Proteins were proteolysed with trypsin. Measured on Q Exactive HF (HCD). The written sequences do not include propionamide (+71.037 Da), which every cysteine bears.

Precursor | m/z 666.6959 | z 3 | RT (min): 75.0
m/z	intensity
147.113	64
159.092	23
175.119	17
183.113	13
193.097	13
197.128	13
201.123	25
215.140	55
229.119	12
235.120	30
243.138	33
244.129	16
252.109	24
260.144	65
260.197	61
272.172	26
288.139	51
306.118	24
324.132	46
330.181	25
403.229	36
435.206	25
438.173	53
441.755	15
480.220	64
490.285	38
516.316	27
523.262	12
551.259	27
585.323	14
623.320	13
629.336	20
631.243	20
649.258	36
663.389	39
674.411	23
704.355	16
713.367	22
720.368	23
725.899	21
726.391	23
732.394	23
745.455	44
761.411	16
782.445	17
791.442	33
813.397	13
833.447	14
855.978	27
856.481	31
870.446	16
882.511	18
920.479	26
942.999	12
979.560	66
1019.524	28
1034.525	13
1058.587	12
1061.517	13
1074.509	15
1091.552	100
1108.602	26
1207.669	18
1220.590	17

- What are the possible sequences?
  LCFLDKVEPHATIAEIK, probability 0.99

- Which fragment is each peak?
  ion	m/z
y1+	147.113
int(TI-H2O)	197.128
int(LD-CO)	201.123
int(TI)	215.140
int(LD)	229.119
int(PH)	235.120
int(DK)	244.129
a2+	260.144
y2+	260.197
b2+	288.139
b3+	435.206
y8++	441.755
y9++	490.285
y6+	674.411
b12-H2O++	704.355
b12++	713.367
y13++	725.899
y7+	745.455
y14++	782.445
y15++	855.978
y15++ isotope	856.481
y8+	882.511
y16++	942.999
y9+	979.560
b8+	1019.524
y10+	1108.602
y11+	1207.669

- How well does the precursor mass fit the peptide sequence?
  The m/z calculates to 666.6958, so the error is +0.1 ppm.